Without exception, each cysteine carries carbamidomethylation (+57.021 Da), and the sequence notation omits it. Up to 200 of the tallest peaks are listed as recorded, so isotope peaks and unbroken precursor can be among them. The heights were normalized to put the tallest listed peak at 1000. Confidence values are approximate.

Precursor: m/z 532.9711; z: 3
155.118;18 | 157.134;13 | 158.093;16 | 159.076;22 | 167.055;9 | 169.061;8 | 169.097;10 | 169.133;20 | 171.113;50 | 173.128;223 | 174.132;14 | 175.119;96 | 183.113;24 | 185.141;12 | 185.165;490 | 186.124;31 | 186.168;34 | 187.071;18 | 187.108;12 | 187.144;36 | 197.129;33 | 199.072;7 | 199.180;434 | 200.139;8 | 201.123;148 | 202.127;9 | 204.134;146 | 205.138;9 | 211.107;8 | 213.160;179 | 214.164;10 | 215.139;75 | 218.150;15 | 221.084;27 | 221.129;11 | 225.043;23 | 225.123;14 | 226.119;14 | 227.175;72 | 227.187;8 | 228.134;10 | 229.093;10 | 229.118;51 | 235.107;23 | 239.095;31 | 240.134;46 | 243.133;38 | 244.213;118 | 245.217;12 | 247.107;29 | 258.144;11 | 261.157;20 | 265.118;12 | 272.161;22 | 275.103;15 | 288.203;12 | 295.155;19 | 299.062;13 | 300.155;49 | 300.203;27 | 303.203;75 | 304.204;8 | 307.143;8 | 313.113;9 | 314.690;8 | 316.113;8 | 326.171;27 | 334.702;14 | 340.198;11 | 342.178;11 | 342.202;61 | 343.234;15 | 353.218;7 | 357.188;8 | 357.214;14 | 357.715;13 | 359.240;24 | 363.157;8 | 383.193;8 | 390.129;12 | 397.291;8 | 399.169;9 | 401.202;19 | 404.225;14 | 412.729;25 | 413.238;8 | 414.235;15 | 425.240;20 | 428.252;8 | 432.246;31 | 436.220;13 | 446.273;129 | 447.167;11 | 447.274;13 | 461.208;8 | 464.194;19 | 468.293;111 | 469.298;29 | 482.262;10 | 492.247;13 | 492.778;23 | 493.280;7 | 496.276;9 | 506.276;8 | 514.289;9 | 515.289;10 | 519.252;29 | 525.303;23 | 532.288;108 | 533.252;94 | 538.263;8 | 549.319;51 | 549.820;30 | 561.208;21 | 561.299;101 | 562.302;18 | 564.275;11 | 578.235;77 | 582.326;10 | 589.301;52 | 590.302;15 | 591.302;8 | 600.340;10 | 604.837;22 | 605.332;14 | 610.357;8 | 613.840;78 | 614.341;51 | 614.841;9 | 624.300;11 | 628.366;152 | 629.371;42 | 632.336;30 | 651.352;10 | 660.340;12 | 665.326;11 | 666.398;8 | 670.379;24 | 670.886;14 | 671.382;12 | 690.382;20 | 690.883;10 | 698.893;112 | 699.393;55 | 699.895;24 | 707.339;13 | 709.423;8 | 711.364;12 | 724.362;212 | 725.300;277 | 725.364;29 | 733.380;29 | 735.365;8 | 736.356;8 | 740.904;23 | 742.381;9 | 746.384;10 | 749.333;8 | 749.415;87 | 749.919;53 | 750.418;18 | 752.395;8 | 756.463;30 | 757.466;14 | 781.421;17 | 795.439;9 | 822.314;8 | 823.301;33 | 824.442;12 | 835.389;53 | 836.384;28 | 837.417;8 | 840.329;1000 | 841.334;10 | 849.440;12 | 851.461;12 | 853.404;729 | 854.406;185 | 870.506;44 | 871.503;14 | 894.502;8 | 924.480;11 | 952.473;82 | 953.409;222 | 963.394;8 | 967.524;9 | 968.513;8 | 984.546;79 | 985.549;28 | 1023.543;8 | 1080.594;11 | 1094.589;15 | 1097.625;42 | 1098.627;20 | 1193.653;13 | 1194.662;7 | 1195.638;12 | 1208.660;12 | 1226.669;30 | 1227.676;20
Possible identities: {"VTGIELNNKPVEVGK": "99%"}
Modifications: none; Elemental formula: C70H121N19O23; Matched intensity: 26%; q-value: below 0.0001; From protein: Eukaryotic translation initiation factor 5B (EHI_127340, C4LX06); Residues: 808-822; Protein's organism: Entamoeba histolytica; Order taken from the database: P10-V11, G14-K15
Matched peaks:
173.128  a2
174.132  a2 13C
183.113  b2-18
186.124  y2-18
187.108  y2-17
201.123  b2
202.127  b2 13C
204.134  y2
205.138  y2 13C
240.134  b3-18
258.144  b3
272.161  internal TGI
300.155  internal GIE
303.203  y3
304.204  y3 13C
314.690  y6^2
326.171  internal PVE
340.198  internal NKP
342.178  internal LNN
353.218  b4-18
357.188  internal NNK
401.202  internal TGIE
413.238  internal GIEL
414.235  y4-18
425.240  internal PVEV
432.246  y4
482.262  b5-18
492.778  y9^2
493.280  y9^2 13C
514.289  y5-17
549.319  y10^2
549.820  y10^2 13C
604.837  y11-18^2
610.357  y6-18
613.840  y11^2
614.341  y11^2 13C
614.841  y11^2 13C2
628.366  y6
629.371  y6 13C
670.379  y12^2
670.886  y12^2 13C
671.382  y12^2 13C2
690.382  y13-17^2
690.883  y13-17^2 13C
698.893  y13^2
699.393  y13^2 13C
699.895  y13^2 13C2
740.904  y14-17^2
749.415  y14^2
749.919  y14^2 13C
750.418  y14^2 13C2
756.463  y7
757.466  y7 13C
870.506  y8
871.503  y8 13C
967.524  y9-17
984.546  y9
985.549  y9 13C
1080.594  y10-17
1097.625  y10
1098.627  y10 13C
1208.660  y11-18
1226.669  y11
1227.676  y11 13C
Another precursor seems to contribute: LVEYDSALR (2+, m/z 533.28): y1 175.119, b2 213.160, y2 288.203, b3 342.202, y3 359.240, y4 446.273, y5 561.299, y6 724.362, y7 853.404, y8 952.473

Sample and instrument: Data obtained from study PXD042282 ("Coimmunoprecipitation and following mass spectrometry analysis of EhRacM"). The biological material was derived from Entamoeba histolytica HM-1:IMSS. Recorded for this sample: strain: HM-1:IMSS; material: trophozoites; genotype: empty vector (pEhEx-HA mock); treatment: DSP crosslinking; medium: BIS medium; extract: anti-HA co-immunoprecipitation eluate. Protease for the digest: trypsin. Which instrument? Orbitrap Fusion Lumos.